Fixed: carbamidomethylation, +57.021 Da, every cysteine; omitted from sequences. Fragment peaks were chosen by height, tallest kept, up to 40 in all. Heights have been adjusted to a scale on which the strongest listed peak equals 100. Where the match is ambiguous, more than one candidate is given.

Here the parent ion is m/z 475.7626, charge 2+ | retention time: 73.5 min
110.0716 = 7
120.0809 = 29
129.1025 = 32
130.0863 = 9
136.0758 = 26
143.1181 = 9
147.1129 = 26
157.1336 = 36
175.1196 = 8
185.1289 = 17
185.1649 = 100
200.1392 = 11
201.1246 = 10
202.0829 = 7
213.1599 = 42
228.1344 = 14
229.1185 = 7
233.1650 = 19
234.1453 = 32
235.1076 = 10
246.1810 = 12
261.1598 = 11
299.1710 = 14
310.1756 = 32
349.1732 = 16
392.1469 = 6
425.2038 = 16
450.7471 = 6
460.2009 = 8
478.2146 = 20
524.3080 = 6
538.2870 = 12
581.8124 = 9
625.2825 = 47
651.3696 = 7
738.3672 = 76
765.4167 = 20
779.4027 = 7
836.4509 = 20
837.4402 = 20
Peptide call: LVIFEDSK
Conf.: 99%
Formula: C44H71N9O14; Precursor mass error: -1.5 ppm; Backbone bonds with an ion: 7 of 7; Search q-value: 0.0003; Order not shown by the fragments: none
Assigned peaks: 120.0809 imm F; 129.1025 y1-18; 130.0863 y1-17; 147.1129 y1; 185.1649 a2; 213.1599 b2; 233.1650 IF-28 internal; 234.1453 y2; 261.1598 IF internal; 349.1732 y3; 392.1469 FED internal; 460.2009 y4-18; 478.2146 y4; 625.2825 y5; 738.3672 y6; 837.4402 y7

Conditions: Digestion of the proteins employed trypsin. For these spectra the fragmentation method was HCD.